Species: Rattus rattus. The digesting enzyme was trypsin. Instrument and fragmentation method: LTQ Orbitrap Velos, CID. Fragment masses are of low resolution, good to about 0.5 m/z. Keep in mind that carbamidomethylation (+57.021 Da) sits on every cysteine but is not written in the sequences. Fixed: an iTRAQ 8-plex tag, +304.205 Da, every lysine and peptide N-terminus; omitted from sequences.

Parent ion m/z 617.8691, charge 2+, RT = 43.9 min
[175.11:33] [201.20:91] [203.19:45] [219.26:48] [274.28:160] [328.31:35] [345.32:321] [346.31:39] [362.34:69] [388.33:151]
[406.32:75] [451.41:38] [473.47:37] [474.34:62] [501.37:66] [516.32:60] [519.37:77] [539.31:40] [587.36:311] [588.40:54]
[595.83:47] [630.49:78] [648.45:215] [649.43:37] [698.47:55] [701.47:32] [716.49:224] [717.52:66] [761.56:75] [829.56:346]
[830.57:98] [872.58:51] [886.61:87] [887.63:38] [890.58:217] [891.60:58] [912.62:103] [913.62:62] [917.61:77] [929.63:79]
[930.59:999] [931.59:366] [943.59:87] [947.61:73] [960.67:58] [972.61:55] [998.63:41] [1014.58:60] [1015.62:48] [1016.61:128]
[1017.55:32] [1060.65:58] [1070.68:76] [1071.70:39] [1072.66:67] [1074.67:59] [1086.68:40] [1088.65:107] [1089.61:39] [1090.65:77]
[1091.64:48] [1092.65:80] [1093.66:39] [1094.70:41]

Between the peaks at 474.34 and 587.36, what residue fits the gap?
Difference 113.02, in line with leucine or isoleucine (L/I) (residue mass 113.08).

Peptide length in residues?
8 amino acid residues.

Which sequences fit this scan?
1. TIEIEGLR, probability 99%

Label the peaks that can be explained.
y7 (829.56) | y3 (345.32) | y5 (587.36) | y6 (716.49) | b5 (890.58) | b3 (648.45) | y7 M+1 (830.57) | b6-H2O (929.63) | b3-H2O (630.49) | b2 (519.37) | b1 (406.32) | b4 (761.56) | b6 (947.61) | y6 M+1 (717.52) | b2-H2O (501.37) | y4 (474.34) | b5 M+1 (891.60) | b7 (1060.65) | y6-H2O (698.47) | y5 M+1 (588.40) | b5-H2O (872.58) | b3 M+1 (649.43) | y3-NH3 (328.31) | y1 (175.11)

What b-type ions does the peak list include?
b1, b2, b3, b4, b5, b6 and b7.